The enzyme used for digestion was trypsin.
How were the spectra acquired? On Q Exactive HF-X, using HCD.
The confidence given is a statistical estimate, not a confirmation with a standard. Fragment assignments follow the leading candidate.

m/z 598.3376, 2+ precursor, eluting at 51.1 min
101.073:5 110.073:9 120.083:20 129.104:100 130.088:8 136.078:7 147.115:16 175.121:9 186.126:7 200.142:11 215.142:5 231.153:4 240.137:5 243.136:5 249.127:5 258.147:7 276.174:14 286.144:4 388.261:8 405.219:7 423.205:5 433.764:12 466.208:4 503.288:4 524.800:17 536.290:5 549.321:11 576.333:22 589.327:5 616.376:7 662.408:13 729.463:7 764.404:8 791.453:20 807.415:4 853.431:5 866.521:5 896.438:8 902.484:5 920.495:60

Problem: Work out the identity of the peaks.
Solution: 175.121 y1 | 549.321 y4 | 662.408 y5 | 791.453 y6 | 920.495 y7 | 524.800 y8++ | 276.174 b2 | 405.219 b3 | 902.484 y7-H2O | 589.327 parent-H2O++ | 120.083 Imm-F

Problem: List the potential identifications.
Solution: FKEELFNLR
Confidence: high, 99%
Also possible: none in contention

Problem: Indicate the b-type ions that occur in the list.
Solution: b2 and b3.

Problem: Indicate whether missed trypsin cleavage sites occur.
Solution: 1 skipped, after K2.